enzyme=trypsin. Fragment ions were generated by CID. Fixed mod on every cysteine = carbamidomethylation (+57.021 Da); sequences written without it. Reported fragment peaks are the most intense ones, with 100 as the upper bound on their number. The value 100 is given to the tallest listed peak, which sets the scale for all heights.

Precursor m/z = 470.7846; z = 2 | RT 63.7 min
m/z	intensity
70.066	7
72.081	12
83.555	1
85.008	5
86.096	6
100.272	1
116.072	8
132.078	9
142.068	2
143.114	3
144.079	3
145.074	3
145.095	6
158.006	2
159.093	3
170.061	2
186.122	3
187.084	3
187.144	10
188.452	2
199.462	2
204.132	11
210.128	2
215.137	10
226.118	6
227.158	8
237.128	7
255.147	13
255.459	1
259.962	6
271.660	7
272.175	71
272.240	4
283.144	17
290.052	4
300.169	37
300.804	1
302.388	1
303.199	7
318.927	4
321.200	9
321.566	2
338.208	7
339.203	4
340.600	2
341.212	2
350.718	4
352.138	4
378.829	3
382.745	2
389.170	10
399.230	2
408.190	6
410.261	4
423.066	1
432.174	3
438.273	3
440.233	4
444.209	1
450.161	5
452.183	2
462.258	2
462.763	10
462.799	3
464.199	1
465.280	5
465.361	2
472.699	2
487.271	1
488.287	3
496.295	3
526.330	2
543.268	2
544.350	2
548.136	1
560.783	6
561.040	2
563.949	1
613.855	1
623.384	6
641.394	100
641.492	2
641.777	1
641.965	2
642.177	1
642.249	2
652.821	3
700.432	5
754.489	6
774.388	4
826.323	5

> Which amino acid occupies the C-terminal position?
Lysine, K.

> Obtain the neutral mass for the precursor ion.
939.555 Da; that is (m/z − 1.00728) times 2.

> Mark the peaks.
204.132 is y2 +GK, 303.199 is y3 +V, 544.350 is y5 +QL, 641.394 is y6 +P, 321.200 is y6²⁺, 754.489 is y7 +I, 300.169 is b2 +WI, 186.122 is y2-H2O, 272.175 is a2, 226.118 is internal PQ, 339.203 is internal IPQ, 70.066 is imm. P, 72.081 is imm. V, 86.096 is imm. L/I, 159.093 is imm. W

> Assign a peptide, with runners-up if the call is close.
WIPQLVGK
Match confidence: near certain, 99%
Lower-ranked matches: none in contention

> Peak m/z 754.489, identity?
mz=754.489; ion=y7; description=the last 7 residues (IPQLVGK), charge 1+